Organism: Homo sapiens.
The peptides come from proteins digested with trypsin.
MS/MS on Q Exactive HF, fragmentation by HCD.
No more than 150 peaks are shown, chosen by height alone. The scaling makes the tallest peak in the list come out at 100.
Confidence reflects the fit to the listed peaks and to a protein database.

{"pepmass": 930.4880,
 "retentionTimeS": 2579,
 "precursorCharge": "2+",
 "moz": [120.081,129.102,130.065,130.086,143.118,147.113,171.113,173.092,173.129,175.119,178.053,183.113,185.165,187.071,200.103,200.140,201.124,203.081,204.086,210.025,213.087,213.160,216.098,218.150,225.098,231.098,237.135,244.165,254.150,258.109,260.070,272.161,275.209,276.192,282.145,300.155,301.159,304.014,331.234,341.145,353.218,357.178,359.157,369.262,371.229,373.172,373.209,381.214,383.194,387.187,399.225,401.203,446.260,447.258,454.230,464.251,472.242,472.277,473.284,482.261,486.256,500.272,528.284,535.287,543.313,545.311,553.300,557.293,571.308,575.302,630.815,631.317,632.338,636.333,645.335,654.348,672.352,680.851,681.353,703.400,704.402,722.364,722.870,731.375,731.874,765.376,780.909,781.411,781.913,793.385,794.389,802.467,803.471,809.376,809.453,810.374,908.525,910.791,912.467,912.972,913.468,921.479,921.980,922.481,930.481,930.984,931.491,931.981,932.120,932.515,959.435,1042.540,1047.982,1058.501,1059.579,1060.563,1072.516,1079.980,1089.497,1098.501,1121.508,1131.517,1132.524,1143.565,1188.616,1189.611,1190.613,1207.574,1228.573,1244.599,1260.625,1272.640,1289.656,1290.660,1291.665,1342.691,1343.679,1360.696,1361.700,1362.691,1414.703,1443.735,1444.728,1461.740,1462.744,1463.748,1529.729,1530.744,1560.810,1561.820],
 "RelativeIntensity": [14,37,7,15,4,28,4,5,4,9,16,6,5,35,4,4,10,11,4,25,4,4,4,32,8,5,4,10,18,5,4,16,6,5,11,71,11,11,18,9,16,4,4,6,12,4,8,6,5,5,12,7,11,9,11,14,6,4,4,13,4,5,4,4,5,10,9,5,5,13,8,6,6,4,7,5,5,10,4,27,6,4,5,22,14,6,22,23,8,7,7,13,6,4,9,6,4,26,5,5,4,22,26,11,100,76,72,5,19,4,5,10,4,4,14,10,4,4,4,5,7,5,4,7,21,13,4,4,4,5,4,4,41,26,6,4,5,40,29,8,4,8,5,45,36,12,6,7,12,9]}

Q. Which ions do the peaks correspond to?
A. 129.102 (y1-H2O) | 130.086 (y1-NH3) | 143.118 (int(GI-CO)) | 147.113 (y1) | 171.113 (int(GI)) | 173.092 (int(TA)) | 185.165 (int(IV-CO)) | 187.071 (b2) | 200.140 (y2-H2O) | 201.124 (y2-NH3) | 213.087 (int(TE-H2O)) | 213.160 (int(IV)) | 218.150 (y2) | 231.098 (int(TE)) | 258.109 (int(EQ)) | 272.161 (a3) | 282.145 (b3-H2O) | 300.155 (b3) | 301.159 (b3 isotope) | 331.234 (y3) | 341.145 (int(TEQ-H2O)) | 357.178 (int(QEV)) | 359.157 (int(TEQ)) | 371.229 (a4) | 373.172 (int(KED)) | 373.209 (int(VTAT)) | 381.214 (b4-H2O) | 399.225 (b4) | 446.260 (y4) | 472.242 (int(VKED)) | 472.277 (a5) | 482.261 (b5-H2O) | 486.256 (int(EVKE)) | 500.272 (b5) | 543.313 (a6) | 553.300 (b6-H2O) | 557.293 (y5-H2O) | 571.308 (b6) | 575.302 (y5) | 636.333 (y11-H2O++) | 645.335 (y11++) | 654.348 (b7-H2O) | 672.352 (b7) | 680.851 (y12++) | 681.353 (y12++ isotope) | 703.400 (y6) | 704.402 (y6 isotope) | 722.364 (y13-H2O++) | 722.870 (y13-H2O++ isotope) | 731.375 (y13++) | 731.874 (y13++ isotope) | 765.376 (b14++) | 780.909 (y14++) | 781.411 (y14++ isotope) | 781.913 (y14++ 2nd isotope) | 802.467 (y7) | 803.471 (y7 isotope) | 921.479 (prec-H2O++) | 921.980 (prec-H2O++ isotope) | 922.481 (prec-H2O++ 2nd isotope) | 930.481 (prec++) | 930.984 (prec++ isotope) | 931.491 (prec++ 2nd isotope) | 1042.540 (y9-NH3) | 1058.501 (b10) | 1188.616 (y10) | 1189.611 (y10 isotope) | 1190.613 (y10 2nd isotope) | 1272.640 (y11-NH3) | 1289.656 (y11) | 1290.660 (y11 isotope) | 1291.665 (y11 2nd isotope) | 1342.691 (y12-H2O) | 1343.679 (y12-NH3) | 1360.696 (y12) | 1361.700 (y12 isotope) | 1362.691 (y12 2nd isotope) | 1414.703 (b13) | 1443.735 (y13-H2O) | 1444.728 (y13-H2O isotope) | 1461.740 (y13) | 1462.744 (y13 isotope) | 1463.748 (y13 2nd isotope) | 1529.729 (b14) | 1530.744 (b14 isotope) | 1560.810 (y14) | 1561.820 (y14 isotope)

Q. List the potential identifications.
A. EGIVTATEQEVKEDIAK (near certain)

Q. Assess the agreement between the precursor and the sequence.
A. Error +4.9 ppm vs. calculated m/z 930.4835.